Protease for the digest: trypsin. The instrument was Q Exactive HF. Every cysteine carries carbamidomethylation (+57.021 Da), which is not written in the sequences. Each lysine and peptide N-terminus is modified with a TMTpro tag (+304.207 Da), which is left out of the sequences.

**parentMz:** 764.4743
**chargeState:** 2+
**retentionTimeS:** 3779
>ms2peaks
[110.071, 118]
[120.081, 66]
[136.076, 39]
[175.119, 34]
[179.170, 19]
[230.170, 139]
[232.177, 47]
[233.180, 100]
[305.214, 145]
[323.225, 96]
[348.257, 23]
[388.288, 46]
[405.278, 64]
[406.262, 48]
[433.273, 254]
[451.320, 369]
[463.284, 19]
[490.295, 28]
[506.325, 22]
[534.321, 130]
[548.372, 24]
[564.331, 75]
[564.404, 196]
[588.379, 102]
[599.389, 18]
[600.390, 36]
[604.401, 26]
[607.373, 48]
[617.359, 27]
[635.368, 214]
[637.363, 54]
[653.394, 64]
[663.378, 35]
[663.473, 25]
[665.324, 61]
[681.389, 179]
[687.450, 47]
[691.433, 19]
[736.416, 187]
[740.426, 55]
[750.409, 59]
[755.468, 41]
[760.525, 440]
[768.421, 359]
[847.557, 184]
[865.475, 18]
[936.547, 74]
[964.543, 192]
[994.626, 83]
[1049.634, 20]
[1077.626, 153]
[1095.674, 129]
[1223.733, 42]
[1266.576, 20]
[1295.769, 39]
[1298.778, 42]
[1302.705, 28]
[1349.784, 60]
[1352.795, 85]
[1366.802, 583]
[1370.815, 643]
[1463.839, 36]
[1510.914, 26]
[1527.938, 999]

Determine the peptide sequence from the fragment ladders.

The precursor at m/z 764.4743 with charge 2+ has a neutral mass of 1526.934 Da.

y ions in order from the C-terminus, measured from water plus a proton (19.018):
y1 451.320: +432.302 = K(+304.21)
y2 564.404: +113.084 = L/I
y3 663.473: +99.069 = V
y4 760.525: +97.052 = P
y5 847.557: +87.032 = S
y6 994.626: +147.069 = F
y7 1095.674: +101.048 = T
From the last y ion to the intact peptide (MH+): 432.27 = Q with the terminal +304.21

b ions, from the N-terminus, starting at a proton (1.007):
b1 433.273: +432.266 = Q with the terminal +304.21
b2 534.321: +101.048 = T
b3 681.389: +147.068 = F
b4 768.421: +87.032 = S
b5 865.475: +97.054 = P
b6 964.543: +99.068 = V
b7 1077.626: +113.083 = L/I
What is left from the last b ion to MH+ less water: 432.30 = K(+304.21)

Spectrum assigned to QTFSPVLK (calc. 1526.932 Da). The steps do not tell L from I, so the letters chosen there are not shown by the ladders.

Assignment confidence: almost certain
Annotation:
| m/z | ion |
|---|---|
| 451.320 | y1 |
| 564.404 | y2 |
| 663.473 | y3 |
| 760.525 | y4 |
| 847.557 | y5 |
| 994.626 | y6 |
| 1095.674 | y7 |
| 433.273 | b1 |
| 534.321 | b2 |
| 681.389 | b3 |
| 768.421 | b4 |
| 865.475 | b5 |
| 964.543 | b6 |
| 1077.626 | b7 |
| 663.378 | b3-H2O |
| 750.409 | b4-H2O |
| 405.278 | a1 |
| 506.325 | a2 |
| 653.394 | a3 |
| 740.426 | a4 |
| 936.547 | a6 |
| 1049.634 | a7 |
| 755.468 | prec-H2O(2+) |
| 1527.938 | prec |
| 120.081 | immonium F |
| 305.214 | cleaved tag |